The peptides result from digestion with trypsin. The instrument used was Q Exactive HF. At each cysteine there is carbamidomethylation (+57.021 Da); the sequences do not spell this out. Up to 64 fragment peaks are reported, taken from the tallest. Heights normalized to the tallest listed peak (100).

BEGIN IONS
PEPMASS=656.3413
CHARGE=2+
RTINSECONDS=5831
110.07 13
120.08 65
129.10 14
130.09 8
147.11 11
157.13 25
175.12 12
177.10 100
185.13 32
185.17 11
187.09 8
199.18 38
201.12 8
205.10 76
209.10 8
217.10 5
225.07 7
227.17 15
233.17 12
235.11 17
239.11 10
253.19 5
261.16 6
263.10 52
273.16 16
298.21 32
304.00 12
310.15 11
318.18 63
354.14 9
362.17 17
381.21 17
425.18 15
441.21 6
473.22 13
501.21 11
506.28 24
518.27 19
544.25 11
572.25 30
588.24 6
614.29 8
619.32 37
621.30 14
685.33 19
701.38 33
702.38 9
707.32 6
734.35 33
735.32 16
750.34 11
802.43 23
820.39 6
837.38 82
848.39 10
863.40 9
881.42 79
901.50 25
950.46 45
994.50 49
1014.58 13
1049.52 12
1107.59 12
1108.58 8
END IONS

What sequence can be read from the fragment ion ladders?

In neutral form, the 2+ precursor at m/z 656.3413 has a mass of 1310.668 Da.

The y ladder begins at 19.018 (water plus a proton) and is read from the C-terminus:
y1 147.11: +128.09 = K
y3 381.21: +234.10 = a gap (could be A + Y, or F + S, or H + P, in either order)
y4 518.27: +137.06 = H
y5 619.32: +101.05 = T
y6 734.35: +115.03 = D
y7 881.42: +147.07 = F
y8 994.50: +113.08 = L/I
y9 1107.59: +113.09 = L/I
From the last y ion to the intact peptide (MH+): 204.09 = a gap (could be F + G, in either order)

Starting from a proton (1.007), the b series reads from the N-terminus:
b2 205.10: +204.09 = a gap (could be F + G, in either order)
b3 318.18: +113.08 = L/I

Reading, N- to C-terminus: <204.09>LLFDTH<234.10>K (unresolved stretches are given as masses). I and L are not distinguished.

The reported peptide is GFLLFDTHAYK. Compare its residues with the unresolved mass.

Gap 204.09 -> GF (204.090)
Gap 234.10 -> AY (234.100)
Peptide mass: 1310.666 Da (calculated).

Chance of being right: 99%
Marked peaks: 110.07 immonium H; 120.08 immonium F; 129.10 y1-H2O; 130.09 y1-NH3; 147.11 y1; 177.10 a2; 187.09 b2-H2O; 199.18 int LL-CO; 205.10 b2; 209.10 int HA; 227.17 int LL; 233.17 int FL-CO; 235.11 int AY; 239.11 int TH; 261.16 int FL; 263.10 int FD; 310.15 int THA; 318.18 b3; 354.14 int DTH; 381.21 y3; 425.18 int DTHA; 441.21 y7²⁺; 473.22 int THAY; 501.21 int FDTH; 518.27 y4; 619.32 y5; 734.35 y6; 863.40 y7-H2O; 881.42 y7; 994.50 y8; 1107.59 y9
Apparently also in the isolation window: AILIVTPSQLEK [z=2] - 185.13 b2; 298.21 b3; 701.38 y6; 802.43 y7; 901.50 y8; 1014.58 y9